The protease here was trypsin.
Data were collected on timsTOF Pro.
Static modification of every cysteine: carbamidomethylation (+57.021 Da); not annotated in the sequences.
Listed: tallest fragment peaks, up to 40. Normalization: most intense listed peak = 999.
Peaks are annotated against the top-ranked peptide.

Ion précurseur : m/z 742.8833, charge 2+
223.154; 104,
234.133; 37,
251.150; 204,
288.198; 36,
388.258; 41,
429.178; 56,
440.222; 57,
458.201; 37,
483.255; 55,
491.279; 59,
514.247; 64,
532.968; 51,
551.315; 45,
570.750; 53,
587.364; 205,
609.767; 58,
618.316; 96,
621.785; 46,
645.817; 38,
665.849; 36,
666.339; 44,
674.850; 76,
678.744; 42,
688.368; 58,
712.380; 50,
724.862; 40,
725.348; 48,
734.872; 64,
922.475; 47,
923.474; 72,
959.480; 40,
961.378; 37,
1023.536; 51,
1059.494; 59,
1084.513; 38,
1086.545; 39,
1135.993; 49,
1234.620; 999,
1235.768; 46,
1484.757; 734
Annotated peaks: y2 = 288.198 | y4 = 587.364 | y7 = 922.475 | y8 = 1023.536 | y10 = 1234.620 | b2 = 251.150 | y11-NH3^2+ = 665.849 | a2 = 223.154 | prec = 1484.757
Candidates:
* HLPNTGYDWLIR, 90%
PTMs: none
Elemental formula: C69H101N19O18
Theoretical neutral mass: 1483.7572 Da
Precursor error: -3.5 ppm
Bonds covered: 5 of 11
Observed mass: 1483.752 Da